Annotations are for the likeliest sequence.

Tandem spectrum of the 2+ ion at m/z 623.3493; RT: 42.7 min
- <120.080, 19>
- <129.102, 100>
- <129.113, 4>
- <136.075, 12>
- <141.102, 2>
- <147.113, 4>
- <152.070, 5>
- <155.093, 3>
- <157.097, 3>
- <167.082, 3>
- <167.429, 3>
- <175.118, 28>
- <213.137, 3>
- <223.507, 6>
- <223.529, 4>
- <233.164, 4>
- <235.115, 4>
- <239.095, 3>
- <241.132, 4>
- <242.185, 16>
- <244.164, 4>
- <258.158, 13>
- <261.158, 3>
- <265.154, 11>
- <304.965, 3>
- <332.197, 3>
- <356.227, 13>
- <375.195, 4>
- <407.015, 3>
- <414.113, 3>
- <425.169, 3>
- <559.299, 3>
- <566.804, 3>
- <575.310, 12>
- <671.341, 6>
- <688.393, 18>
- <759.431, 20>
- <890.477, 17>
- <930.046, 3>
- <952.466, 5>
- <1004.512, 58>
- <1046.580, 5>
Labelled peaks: y1 +R 175.118 | y3 +AE 375.195 | y5 +SI 575.310 | y6 +L 688.393 | y7 +A 759.431 | y8 +M 890.477 | y9 +N 1004.512 | y10²⁺ +K 566.804 | b2 +LK 242.185 | b3 +N 356.227 | imm R 129.113
Match: LKNMALSIAER
Assignment confidence: 99%
Close rivals: -
Modifications: none; Elemental formula: C53H96N16O16S; Matched intensity: 43%; Protein: Nuclear pore complex protein Nup93 (Nup93, Q8BJ71); Protein positions: 663-673; Organism: Mus musculus; Measured neutral mass: 1244.684 Da; Order not shown by the fragments: S7-I8, A9-E10

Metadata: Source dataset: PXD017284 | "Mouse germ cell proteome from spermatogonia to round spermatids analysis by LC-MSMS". This one is from Mus musculus. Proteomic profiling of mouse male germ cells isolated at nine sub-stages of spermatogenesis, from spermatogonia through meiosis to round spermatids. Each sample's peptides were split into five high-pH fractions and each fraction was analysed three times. Sample details: material: male germ cells; fraction: fraction 5. Digestion was done with trypsin. Fragmentation was carried out by HCD, with Q Exactive HF as the instrument.